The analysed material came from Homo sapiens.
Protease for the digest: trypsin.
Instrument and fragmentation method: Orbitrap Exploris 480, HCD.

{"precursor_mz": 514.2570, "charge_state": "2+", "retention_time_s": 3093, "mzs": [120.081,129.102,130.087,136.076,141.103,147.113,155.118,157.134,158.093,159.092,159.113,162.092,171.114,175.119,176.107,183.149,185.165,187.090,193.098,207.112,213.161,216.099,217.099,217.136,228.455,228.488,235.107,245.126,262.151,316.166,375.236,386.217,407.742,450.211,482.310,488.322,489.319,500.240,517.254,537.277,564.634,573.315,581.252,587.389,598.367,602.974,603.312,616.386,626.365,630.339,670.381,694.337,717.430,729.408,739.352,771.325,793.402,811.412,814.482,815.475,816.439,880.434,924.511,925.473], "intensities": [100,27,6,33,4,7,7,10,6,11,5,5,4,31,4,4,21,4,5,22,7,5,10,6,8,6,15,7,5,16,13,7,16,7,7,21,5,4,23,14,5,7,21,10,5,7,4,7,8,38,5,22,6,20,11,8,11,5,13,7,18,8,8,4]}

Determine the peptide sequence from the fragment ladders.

The precursor is at m/z 514.2570, its charge is 2+, and its neutral mass is 1026.499 Da.

For the y series, read from the C-terminus and start from water plus a proton (19.018):
y1 175.119: +156.101 = R
y3 450.211: +275.092 = a gap that may be M(+15.99) + Q (this step gives no order)
y4 581.252: +131.041 = M
y5 694.337: +113.085 = L/I
y6 793.402: +99.065 = V
y7 880.434: +87.032 = S
Mass difference, last y ion to MH+: 147.07 = F

Putting the steps together: FSVLM{275.092}R. This is not a full sequence. L = Leu or Ile.

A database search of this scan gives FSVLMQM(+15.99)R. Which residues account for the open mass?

275.092 Da is QM(+15.99), whose residues add up to 275.094.
Whole peptide: calculated 1026.499 Da, measured 1026.499.

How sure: 90%
Lower-ranked matches: FSVLM(+15.99)QMR (confidence 5%)
Peak annotations for the first candidate: y1 +R (175.119), y3 +QM(+15.99) (450.211), y4 +M (581.252), y5 +L (694.337), y6 +V (793.402), y7 +S (880.434), b2 +FS (235.107), y1-NH3 (158.093), y4-CH4SO (517.254), y5-CH4SO (630.339), y6-CH4SO (729.408), y7-CH4SO (816.439), b2-H2O (217.099), b3-H2O (316.166), a2 (207.112), F immonium (120.081)